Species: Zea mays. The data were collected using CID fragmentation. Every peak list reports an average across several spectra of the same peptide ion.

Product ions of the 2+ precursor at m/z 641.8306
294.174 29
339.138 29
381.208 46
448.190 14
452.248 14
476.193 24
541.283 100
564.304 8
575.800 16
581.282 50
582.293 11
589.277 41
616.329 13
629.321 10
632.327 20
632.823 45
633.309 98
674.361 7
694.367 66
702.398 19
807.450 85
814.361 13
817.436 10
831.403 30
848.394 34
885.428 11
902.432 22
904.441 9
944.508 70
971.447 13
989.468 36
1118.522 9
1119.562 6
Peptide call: NSHHIIEASFK (prob. 99%)
Modifications: none
Calculated mass: 1281.6466 Da
Explained intensity: 84%
Cleavages seen: 8 of 10
Peak identities:
294.174,y2
381.208,y3
452.248,y4
581.282,y5
694.367,y6
807.450,y7
944.508,y8
541.283,y9++
339.138,b3
476.193,b4
589.277,b5
831.403,b7
902.432,b8
989.468,b9
575.800,y10-H2O++
814.361,b7-NH3
971.447,b9-H2O
1118.522,b10-H2O
632.823,parent-H2O++
633.309,parent-NH3++
582.293,y5 13C